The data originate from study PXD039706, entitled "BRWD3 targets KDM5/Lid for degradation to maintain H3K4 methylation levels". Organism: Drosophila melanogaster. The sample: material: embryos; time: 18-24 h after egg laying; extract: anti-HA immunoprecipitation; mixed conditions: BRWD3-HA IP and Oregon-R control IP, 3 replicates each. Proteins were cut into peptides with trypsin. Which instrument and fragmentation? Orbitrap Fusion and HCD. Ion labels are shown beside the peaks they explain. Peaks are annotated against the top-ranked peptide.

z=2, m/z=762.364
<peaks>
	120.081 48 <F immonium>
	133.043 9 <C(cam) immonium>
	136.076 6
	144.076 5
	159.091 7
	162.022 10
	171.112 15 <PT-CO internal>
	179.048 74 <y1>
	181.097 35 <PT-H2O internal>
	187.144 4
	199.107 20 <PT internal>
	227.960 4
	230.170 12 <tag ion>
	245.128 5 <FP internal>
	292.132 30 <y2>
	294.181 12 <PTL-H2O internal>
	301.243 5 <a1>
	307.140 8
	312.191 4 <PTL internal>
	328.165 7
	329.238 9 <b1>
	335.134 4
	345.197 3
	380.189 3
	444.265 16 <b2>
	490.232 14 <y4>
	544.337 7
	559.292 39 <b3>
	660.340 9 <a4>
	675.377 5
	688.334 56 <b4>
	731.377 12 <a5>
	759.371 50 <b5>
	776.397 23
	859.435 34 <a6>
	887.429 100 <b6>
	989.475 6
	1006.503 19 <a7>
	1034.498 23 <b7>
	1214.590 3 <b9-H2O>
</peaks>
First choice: (+229.16)-VDDEAQFPTLC(+57.02) - near certain, 99%
Modified residues: a TMT 6/10/11-plex tag on the N-terminus and carbamidomethylation on C11
Molecular formula: C63[13C]4H103N14[15N]O23S
Monoisotopic mass: 1522.7177 Da
Neutral mass: 1522.713 Da
Order not fixed by the main ion series: P8-T9